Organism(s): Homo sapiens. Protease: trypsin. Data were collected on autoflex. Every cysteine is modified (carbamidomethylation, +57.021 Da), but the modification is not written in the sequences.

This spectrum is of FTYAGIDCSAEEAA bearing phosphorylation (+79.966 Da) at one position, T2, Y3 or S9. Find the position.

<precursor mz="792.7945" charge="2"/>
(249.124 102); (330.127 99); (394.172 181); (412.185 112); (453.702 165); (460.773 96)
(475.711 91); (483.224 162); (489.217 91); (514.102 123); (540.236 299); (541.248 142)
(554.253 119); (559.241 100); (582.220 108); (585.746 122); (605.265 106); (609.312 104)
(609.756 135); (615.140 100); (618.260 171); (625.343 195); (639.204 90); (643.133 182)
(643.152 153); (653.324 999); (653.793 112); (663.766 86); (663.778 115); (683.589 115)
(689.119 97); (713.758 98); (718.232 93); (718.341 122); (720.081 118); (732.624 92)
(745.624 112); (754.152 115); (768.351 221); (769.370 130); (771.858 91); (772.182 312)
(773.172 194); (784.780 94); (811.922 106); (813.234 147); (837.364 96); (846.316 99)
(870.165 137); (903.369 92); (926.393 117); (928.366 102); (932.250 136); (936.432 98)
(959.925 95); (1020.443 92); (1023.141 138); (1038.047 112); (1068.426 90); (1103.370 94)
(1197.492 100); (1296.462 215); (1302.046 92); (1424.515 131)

On the basis of b5 at 540.236, b6 at 653.324 and b7 at 768.351, the site that fits is S9, not Y3. Agreement with b5 at 540.236, b6 at 653.324 and b7 at 768.351 is found for S9 but not for T2. The modification is on S9: FTYAGIDCS[Phospho]AEEAA.

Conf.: 99%
Annotated peaks: 249.124 [b2] | 330.127 [int(AEE)] | 394.172 [b3-H2O] | 412.185 [b3] | 483.224 [b4] | 514.102 [int(DCS[Phospho]A)] | 540.236 [b5] | 559.241 [y6-H3PO4] | 639.204 [y6-H2O] | 653.324 [b6] | 768.351 [b7] | 1068.426 [b10-H3PO4] | 1197.492 [b11-H3PO4] | 1424.515 [b12]